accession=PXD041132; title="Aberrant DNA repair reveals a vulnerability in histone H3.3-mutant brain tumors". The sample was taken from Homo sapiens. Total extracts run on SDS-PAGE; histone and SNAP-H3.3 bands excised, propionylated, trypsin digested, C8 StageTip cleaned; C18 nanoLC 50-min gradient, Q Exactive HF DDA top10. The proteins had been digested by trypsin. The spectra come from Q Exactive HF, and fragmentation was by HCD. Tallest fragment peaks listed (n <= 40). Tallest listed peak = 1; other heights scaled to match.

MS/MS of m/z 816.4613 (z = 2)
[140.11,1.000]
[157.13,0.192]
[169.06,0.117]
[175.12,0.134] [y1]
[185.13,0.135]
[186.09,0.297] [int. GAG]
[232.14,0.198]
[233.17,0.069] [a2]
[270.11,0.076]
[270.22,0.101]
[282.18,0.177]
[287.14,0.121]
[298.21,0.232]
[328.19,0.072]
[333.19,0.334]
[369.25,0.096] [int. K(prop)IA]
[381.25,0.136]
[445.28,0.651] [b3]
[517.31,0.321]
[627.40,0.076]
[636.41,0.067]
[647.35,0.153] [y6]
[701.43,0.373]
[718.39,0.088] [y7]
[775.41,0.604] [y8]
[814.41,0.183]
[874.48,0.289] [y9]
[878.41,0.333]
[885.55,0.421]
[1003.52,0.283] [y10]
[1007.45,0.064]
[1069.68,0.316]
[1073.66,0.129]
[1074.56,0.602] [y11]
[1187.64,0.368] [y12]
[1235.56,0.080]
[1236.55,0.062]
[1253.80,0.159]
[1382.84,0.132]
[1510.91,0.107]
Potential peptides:
* FLK(prop)IAEVGAGGSK(prop)SR	90%
Modified residues: propionylation on K3 and propionylation on K13
Calculated mass: 1630.9043 Da
Error: +2.3 ppm
Matched intensity: 39%
Bonds covered: 8 of 14
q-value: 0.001
Protein: Transcriptional regulator protein Pur-beta (PURB, Q96QR8)
Position in protein: 58-72
Taxon: Homo sapiens
Order not shown by the fragments: F1-K3, G10-S14